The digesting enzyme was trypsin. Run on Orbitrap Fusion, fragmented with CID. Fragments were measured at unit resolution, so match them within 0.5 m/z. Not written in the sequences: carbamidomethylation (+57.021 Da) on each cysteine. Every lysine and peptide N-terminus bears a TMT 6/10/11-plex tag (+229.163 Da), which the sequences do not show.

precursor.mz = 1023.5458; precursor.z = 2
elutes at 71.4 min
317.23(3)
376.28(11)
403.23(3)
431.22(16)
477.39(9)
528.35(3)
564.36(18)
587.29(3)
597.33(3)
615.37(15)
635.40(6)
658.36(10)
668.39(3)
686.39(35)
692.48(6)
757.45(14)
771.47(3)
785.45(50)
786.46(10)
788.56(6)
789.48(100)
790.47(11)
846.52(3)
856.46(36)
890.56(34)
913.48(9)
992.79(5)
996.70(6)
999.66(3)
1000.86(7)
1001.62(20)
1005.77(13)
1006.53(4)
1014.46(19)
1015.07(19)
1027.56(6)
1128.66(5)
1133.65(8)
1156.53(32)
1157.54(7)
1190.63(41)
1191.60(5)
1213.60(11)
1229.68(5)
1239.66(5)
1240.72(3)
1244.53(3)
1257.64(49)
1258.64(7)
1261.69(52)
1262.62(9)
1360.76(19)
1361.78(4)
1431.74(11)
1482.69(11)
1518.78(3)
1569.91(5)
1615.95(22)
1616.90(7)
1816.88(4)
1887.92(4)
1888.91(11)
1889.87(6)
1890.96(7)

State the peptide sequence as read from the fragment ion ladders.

Precursor neutral mass is 2045.077 Da (m/z 1023.5458, charge state 2+).

y series (read from the C-terminus; start 19.018, water plus a proton):
y1 376.28: +357.26 = K(+229.16)
y2 477.39: +101.11 = T
y3 564.36: +86.97 = S
y4 635.40: +71.04 = A
y5 692.48: +57.08 = G
y6 789.48: +97.00 = P
y7 890.56: +101.08 = T
y9 1133.65: +243.09 = a mass that would fit D + Q, or E + N, or G + W, or R + S
y10 1190.63: +56.98 = G
y11 1261.69: +71.06 = A
y12 1360.76: +99.07 = V
y13 1431.74: +70.98 = A
y14 1518.78: +87.04 = S
y15 1615.95: +97.17 = P
The whole peptide (MH+) lies 430.13 above the last y ion, matching a mass that would fit N + S, after taking off the terminal +229.16

We read the b series from the N-terminus, starting from a proton (1.007):
b1 317.23: +316.22 = S with the terminal +229.16
b2 431.22: +113.99 = N
b3 528.35: +97.13 = P
b4 615.37: +87.02 = S
b5 686.39: +71.02 = A
b6 785.45: +99.06 = V
b7 856.46: +71.01 = A
b8 913.48: +57.02 = G
b9 1027.56: +114.08 = N
b10 1156.53: +128.97 = E
b11 1257.64: +101.11 = T
b(n) 1482.69: +225.05 = a mass that would fit P + Q
b(n) 1569.91: +87.22 = S
MH+ - H2O - last b ion: 458.16 = a mass that would fit K(+229.16) + T

matched_peptide = SNPSAVAGNETPGASTK; calculated_mass = 2045.079 Da.

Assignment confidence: high
What each peak is: y1+ = 376.28; y2+ = 477.39; y3+ = 564.36; y4+ = 635.40; y5+ = 692.48; y6+ = 789.48; y7+ = 890.56; y9+ = 1133.65; y10+ = 1190.63; y11+ = 1261.69; y12+ = 1360.76; y13+ = 1431.74; y14+ = 1518.78; y15+ = 1615.95; b1+ = 317.23; b2+ = 431.22; b3+ = 528.35; b4+ = 615.37; b5+ = 686.39; b6+ = 785.45; b7+ = 856.46; b8+ = 913.48; b9+ = 1027.56; b10+ = 1156.53; b11+ = 1257.64; b14+ = 1482.69; b15+ = 1569.91; y6-H2O+ = 771.47; y8-H2O+ = 1001.62; b4-H2O+ = 597.33; b5-H2O+ = 668.39; b11-H2O+ = 1239.66; a2+ = 403.23; a5+ = 658.36; a6+ = 757.45; a10+ = 1128.66; a11+ = 1229.68; precursor-H2O++ = 1014.46; b6+ M+1 = 786.46; y6+ M+1 = 790.47; b10+ M+1 = 1157.54; y10+ M+1 = 1191.60; b11+ M+1 = 1258.64; y11+ M+1 = 1262.62; y12+ M+1 = 1361.78; y15+ M+1 = 1616.90